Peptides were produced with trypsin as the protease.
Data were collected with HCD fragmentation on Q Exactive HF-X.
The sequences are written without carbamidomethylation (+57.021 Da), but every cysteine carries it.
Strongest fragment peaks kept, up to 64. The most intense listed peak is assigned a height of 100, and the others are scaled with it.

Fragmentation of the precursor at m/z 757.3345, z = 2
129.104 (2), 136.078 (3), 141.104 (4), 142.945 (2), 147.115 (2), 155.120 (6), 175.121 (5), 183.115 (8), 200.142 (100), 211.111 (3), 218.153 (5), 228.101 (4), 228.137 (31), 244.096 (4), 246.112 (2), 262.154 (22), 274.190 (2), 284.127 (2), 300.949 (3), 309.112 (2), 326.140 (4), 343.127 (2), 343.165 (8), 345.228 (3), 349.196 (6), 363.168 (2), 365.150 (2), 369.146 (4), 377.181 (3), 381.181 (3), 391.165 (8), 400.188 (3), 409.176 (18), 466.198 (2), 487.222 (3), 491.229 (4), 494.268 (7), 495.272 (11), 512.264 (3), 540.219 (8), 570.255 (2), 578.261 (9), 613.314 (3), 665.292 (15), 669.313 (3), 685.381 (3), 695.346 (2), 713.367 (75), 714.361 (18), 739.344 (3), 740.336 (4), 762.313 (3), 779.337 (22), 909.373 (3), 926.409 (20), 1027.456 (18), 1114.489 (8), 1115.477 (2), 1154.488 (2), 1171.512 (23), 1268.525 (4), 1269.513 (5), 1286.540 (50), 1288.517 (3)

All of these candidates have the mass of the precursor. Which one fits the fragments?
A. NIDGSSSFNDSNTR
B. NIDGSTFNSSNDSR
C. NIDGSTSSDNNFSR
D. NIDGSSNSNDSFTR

The peptide is NIDGSTFNSSNDSR (B). A count of matched b and y ions gives 9 for A, 16 for B, 12 for C and 10 for D.

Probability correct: 0.90
What each peak is: 175.121 (y1), 200.142 (a2), 211.111 (b2-NH3), 228.101 (int GST-H2O), 228.137 (b2), 246.112 (int GST), 262.154 (y2), 326.140 (b3-NH3), 343.165 (b3), 363.168 (int TFN), 377.181 (y3), 400.188 (b4), 487.222 (b5), 491.229 (y4), 570.255 (b6-H2O), 578.261 (y5), 665.292 (y6), 762.313 (y7-NH3), 779.337 (y7), 909.373 (y8-NH3), 926.409 (y8), 1027.456 (y9), 1114.489 (y10), 1154.488 (y11-NH3), 1171.512 (y11), 1268.525 (y12-H2O), 1269.513 (y12-NH3), 1286.540 (y12)